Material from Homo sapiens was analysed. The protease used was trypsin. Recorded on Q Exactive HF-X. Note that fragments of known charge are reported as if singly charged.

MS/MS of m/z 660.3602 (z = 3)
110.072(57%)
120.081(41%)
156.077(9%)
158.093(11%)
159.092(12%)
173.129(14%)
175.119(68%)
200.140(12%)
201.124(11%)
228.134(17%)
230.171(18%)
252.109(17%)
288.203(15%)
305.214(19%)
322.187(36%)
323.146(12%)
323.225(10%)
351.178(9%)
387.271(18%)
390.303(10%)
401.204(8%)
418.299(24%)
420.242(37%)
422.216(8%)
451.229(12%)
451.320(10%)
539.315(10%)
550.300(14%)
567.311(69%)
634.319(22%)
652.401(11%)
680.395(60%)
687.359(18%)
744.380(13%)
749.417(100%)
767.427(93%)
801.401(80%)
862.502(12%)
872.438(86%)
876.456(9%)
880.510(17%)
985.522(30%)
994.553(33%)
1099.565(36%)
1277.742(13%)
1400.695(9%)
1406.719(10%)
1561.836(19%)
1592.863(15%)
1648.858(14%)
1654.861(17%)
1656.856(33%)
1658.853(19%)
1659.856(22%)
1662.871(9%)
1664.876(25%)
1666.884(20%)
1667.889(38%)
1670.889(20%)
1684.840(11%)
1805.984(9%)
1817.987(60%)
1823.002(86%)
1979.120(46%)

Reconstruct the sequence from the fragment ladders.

The neutral mass of the precursor (m/z 660.3602, 3+) is 1978.059 Da.

y ions in order from the C-terminus, measured from water plus a proton (19.018):
y1 175.119: +156.101 = R
y2 322.187: +147.068 = F
y3 451.229: +129.042 = E
y4 550.300: +99.071 = V
y5 687.359: +137.059 = H
y6 744.380: +57.021 = G
y7 801.401: +57.021 = G
y8 872.438: +71.037 = A
y9 985.522: +113.084 = L/I
y10 1099.565: +114.043 = N
What remains between the final y ion and the whole peptide (MH+)? 879.50 = unidentified residues

b ions, from the N-terminus, starting at a proton (1.007):
b1 420.242: +419.235 = D with the terminal +304.21
b2 567.311: +147.069 = F
b3 680.395: +113.084 = L/I
b4 767.427: +87.032 = S
b5 880.510: +113.083 = L/I
b6 994.553: +114.043 = N

The matching sequence is [TMTpro]-DFLSINLAGGHVEFR, which has a calculated mass of 1978.060 Da. The mass differences alone cannot distinguish L from I.

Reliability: firm
Explained peaks: 110.072 H immonium, 120.081 F immonium, 158.093 y1-NH3, 173.129 int(LS-CO), 175.119 y1, 200.140 int(IN-CO), 201.124 int(LS), 228.134 int(IN), 252.109 int(GGH), 305.214 tag ion, 322.187 y2, 323.146 int(AGGH), 351.178 int(GGHV), 401.204 y7(2+), 420.242 b1, 451.229 y3, 539.315 a2, 550.300 y4, 567.311 b2, 652.401 a3, 680.395 b3, 687.359 y5, 744.380 y6, 749.417 b4-H2O, 767.427 b4, 801.401 y7, 862.502 b5-H2O, 872.438 y8, 880.510 b5, 985.522 y9, 994.553 b6, 1099.565 y10